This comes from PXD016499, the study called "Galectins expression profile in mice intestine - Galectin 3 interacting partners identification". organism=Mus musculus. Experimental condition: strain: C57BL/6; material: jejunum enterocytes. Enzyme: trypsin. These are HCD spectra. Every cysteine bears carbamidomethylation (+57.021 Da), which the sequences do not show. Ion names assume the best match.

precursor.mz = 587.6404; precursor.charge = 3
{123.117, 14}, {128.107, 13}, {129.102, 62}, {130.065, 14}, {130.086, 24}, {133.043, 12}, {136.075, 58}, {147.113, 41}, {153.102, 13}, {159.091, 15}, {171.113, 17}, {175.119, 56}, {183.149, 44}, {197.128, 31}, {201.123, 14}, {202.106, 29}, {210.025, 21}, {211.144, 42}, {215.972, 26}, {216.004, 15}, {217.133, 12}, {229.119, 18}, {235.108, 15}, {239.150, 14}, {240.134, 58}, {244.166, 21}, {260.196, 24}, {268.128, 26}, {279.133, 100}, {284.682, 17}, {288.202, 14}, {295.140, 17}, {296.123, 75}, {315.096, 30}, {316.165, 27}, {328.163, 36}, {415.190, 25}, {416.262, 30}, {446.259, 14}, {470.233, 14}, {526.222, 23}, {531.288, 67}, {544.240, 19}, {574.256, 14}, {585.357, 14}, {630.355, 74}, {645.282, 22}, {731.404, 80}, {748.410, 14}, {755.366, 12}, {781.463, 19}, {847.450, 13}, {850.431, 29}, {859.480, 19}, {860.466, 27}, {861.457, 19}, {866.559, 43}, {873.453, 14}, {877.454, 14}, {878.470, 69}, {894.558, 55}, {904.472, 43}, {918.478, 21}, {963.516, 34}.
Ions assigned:
129.102	y_1-H2O+
130.086	y_1-NH3+
147.113	y_1+
201.123	y_2-NH3+
446.259	y_4+
645.282	b_6+
847.450	y_8+
904.472	y_9+
Match: [Acetyl]-ESAPFAVIGSNTVVEAK (0.35) / other (0.65)